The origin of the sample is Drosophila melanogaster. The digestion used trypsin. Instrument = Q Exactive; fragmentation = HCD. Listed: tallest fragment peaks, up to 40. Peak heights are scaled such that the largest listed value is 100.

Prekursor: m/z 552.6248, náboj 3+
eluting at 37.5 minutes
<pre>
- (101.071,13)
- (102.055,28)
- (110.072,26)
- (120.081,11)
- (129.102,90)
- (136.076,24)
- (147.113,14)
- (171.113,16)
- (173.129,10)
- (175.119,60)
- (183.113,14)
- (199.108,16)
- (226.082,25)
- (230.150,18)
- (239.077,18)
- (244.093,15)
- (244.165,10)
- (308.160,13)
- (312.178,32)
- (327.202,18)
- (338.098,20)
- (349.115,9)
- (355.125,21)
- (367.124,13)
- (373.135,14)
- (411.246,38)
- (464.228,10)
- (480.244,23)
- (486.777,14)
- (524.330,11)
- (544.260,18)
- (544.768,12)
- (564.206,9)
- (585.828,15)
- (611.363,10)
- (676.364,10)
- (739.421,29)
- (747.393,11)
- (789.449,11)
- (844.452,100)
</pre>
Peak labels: 175.119 y1 | 676.364 y6 | 747.393 y7 | 844.452 y8 | 486.777 y9^2 | 585.828 y11^2 | 244.093 b2 | 373.135 b3 | 226.082 b2-H2O | 355.125 b3-H2O | 102.055 a1 | 327.202 internal PTK
Top hit: ENEIPTKPATASLER (confidence 99%)
Mods: none
Explained intensity: 38%
Backbone bonds with an ion: 8 of 14
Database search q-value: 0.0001
Protein match: RecQ-like DNA helicase Blm (Blm, Q9VGI8)
Protein positions: 306-320
Organism: Drosophila melanogaster
Neutral mass: 1654.853 Da
Residues the ladder does not order: E1-N2, P5-T6, T10-E14